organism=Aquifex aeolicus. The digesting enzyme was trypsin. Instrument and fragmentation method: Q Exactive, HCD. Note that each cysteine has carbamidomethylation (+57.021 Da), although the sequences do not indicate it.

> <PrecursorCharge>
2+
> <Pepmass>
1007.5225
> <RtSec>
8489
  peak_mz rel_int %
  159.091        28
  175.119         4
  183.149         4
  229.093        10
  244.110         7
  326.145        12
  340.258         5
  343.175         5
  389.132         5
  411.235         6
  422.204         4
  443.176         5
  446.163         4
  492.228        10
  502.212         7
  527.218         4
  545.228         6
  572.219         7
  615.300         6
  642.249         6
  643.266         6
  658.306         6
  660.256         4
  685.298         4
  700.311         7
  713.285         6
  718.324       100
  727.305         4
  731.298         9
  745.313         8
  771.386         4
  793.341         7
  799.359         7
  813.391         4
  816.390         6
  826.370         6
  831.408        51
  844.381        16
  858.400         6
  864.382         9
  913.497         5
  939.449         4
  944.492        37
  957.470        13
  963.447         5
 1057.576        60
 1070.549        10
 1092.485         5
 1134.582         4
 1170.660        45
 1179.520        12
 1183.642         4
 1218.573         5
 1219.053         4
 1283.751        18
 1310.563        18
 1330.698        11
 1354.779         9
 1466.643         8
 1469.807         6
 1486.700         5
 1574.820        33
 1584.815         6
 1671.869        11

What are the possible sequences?
VGWSDDALIIILPESEEK
Certainty: 99%

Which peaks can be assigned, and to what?
492.228 is y4 | 718.324 is y6 | 831.408 is y7 | 944.492 is y8 | 1057.576 is y9 | 1170.660 is y10 | 1283.751 is y11 | 1354.779 is y12 | 1469.807 is y13 | 1671.869 is y15 | 343.175 is b3 | 660.256 is b6 | 731.298 is b7 | 844.381 is b8 | 957.470 is b9 | 1070.549 is b10 | 1183.642 is b11 | 700.311 is y6-H2O | 813.391 is y7-H2O | 642.249 is b6-H2O | 713.285 is b7-H2O | 826.370 is b8-H2O | 939.449 is b9-H2O | 816.390 is a8 | 244.110 is internal GW | 340.258 is internal LII | 389.132 is internal SDDA | 443.176 is internal PESE | 446.163 is internal GWSD | 572.219 is internal PESEE | 159.091 is imm(W)

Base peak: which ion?
You are looking at y6 at m/z 718.324, which corresponds to the last 6 residues (PESEEK), charge 1+.

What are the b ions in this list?
b3, b6, b7, b8, b9, b10 and b11.